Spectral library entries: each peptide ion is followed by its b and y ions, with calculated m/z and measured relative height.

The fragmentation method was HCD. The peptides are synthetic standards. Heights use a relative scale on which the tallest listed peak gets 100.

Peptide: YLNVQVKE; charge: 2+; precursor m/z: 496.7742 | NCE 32
148.060 <7> [y1+]
276.155 <50> [y2+]
277.155 <43> [b2+]
375.224 <35> [y3+]
391.198 <24> [b3+]
490.266 <6> [b4+]
503.282 <24> [y4+]
602.351 <24> [y5+]
618.325 <2> [b5+]
716.394 <100> [y6+]
717.393 <26> [b6+]
829.478 <37> [y7+]

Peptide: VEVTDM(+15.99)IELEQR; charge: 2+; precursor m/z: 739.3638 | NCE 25
175.119 <8> [y1+]
229.118 <100> [b2+]
303.178 <22> [y2+]
328.187 <26> [b3+]
429.234 <10> [b4+]
432.220 <28> [y3+]
467.737 <2> [y7++]
525.250 <5> [y8++]
544.261 <7> [b5+]
545.304 <27> [y4+]
575.774 <17> [y9++]
625.308 <57> [y10++]
674.347 <44> [y5+]
689.830 <6> [y11++]
691.297 <7> [b6+]
787.431 <25> [y6+]
804.381 <9> [b7+]
933.423 <7> [b8+]
934.466 <19> [y7+]
1046.507 <5> [b9+]
1049.493 <37> [y8+]
1150.541 <71> [y9+]
1175.550 <3> [b10+]
1249.609 <32> [y10+]
1303.609 <1> [b11+]
1378.652 <2> [y11+]

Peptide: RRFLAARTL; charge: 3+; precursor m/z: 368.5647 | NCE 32
132.102 <13> [y1+]
157.108 <25> [b2++]
230.643 <5> [b3++]
233.150 <7> [y2+]
266.166 <3> [y5++]
287.185 <4> [b4++]
313.210 <2> [b2+]
322.708 <13> [y6++]
358.222 <17> [b6++]
389.251 <6> [y3+]
460.288 <50> [y4+]
474.293 <7> [y8++]
531.325 <100> [y5+]
644.409 <18> [y6+]
715.436 <3> [b6+]
791.477 <9> [y7+]

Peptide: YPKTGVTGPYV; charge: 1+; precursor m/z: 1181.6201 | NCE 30
261.123 <28> [b2+]
281.150 <7> [y2+]
378.202 <29> [y3+]
389.218 <27> [b3+]
435.224 <22> [y4+]
490.266 <26> [b4+]
536.271 <22> [y5+]
547.287 <18> [b5+]
646.356 <100> [b6+]
692.361 <6> [y7+]
747.404 <77> [b7+]
793.409 <16> [y8+]
804.425 <61> [b8+]
901.478 <8> [b9+]
921.504 <43> [y9+]
1018.557 <36> [y10+]
1064.541 <21> [b10+]

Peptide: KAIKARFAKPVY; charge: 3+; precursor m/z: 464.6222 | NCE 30
182.081 <49> [y1+]
200.139 <5> [b2+]
281.150 <4> [y2+]
313.223 <4> [b3+]
378.202 <29> [y3+]
443.785 <12> [b8++]
476.274 <5> [y8++]
507.832 <42> [b9++]
540.322 <30> [y9++]
556.359 <9> [b10++]
596.864 <56> [y10++]
605.893 <26> [b11++]
632.382 <100> [y11++]
815.525 <14> [b7+]
886.562 <31> [b8+]
1014.657 <5> [b9+]

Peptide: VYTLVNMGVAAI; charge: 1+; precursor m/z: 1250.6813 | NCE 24
477.271 <13> [b4+]
561.307 <8> [y6+]
576.339 <21> [b5+]
675.349 <45> [y7+]
690.382 <18> [b6+]
774.418 <9> [y8+]
821.423 <56> [b7+]
878.444 <42> [b8+]
977.512 <100> [b9+]
988.550 <8> [y10+]
1048.550 <86> [b10+]
1119.587 <98> [b11+]

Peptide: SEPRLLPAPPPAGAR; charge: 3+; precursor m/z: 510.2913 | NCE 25
217.082 <4> [b2+]
236.137 <3> [y5++]
284.664 <15> [y6++]
333.190 <100> [y7++]
348.706 <5> [b6++]
397.232 <14> [b7++]
417.235 <4> [y9++]
432.751 <14> [b8++]
471.267 <25> [y5+]
481.277 <15> [b9++]
529.803 <5> [b10++]
568.320 <50> [y6+]
583.320 <2> [b5+]
656.896 <14> [y13++]
665.373 <33> [y7+]
696.404 <17> [b6+]
736.410 <3> [y8+]
793.457 <1> [b7+]
833.463 <4> [y9+]
864.494 <78> [b8+]